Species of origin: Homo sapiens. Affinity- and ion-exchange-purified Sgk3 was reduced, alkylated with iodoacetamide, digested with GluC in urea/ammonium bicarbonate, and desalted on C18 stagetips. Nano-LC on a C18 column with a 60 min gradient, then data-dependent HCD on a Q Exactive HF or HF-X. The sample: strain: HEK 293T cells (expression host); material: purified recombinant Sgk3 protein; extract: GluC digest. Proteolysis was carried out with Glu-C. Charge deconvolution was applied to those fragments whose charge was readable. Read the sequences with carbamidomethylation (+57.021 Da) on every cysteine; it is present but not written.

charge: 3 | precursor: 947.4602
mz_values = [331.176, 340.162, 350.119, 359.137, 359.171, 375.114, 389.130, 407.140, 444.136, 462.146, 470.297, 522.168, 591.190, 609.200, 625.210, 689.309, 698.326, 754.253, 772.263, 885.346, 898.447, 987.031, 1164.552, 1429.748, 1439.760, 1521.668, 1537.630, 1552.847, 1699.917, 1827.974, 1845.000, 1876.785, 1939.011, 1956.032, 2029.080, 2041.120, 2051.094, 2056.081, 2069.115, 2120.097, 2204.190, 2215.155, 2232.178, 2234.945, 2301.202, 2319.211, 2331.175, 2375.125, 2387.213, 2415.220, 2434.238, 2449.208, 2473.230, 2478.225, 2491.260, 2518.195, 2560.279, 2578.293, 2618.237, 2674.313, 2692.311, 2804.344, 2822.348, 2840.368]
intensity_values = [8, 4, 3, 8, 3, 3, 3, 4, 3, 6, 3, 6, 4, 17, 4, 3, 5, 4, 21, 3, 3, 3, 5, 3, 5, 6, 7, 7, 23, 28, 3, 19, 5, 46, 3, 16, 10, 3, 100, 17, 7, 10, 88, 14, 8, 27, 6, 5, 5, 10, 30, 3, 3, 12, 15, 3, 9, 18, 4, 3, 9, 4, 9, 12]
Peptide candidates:
* KNEKLEGDAALNRLFQQIYSDGSDE | probable, 90%
Modified residues: none
Chemical formula: C121H190N34O45
Mass error: -1.3 ppm
Explained intensity: 72%
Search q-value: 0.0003
Taxon: Homo sapiens
Residues whose order the peaks leave open: K1-R13, D24-E25
Peaks accounted for: y3 (350.12), internal DGSD (375.11), y4-H2O (389.13), y4 (407.14), y5 (522.17), y6-H2O (591.19), y6 (609.20), y7-H2O (754.25), y7 (772.26), y8 (885.35), b13 (1439.76), b14 (1552.85), b15 (1699.92), b16 (1827.97), b17-NH3 (1939.01), b17 (1956.03), a18 (2041.12), b18-H2O (2051.09), b18 (2069.12), a19 (2204.19), b19-NH3 (2215.16), b19 (2232.18), b20-H2O (2301.20), b20 (2319.21), b21 (2434.24), b22-H2O (2473.23), b22 (2491.26), b23-H2O (2560.28), b23 (2578.29), prec (2840.37)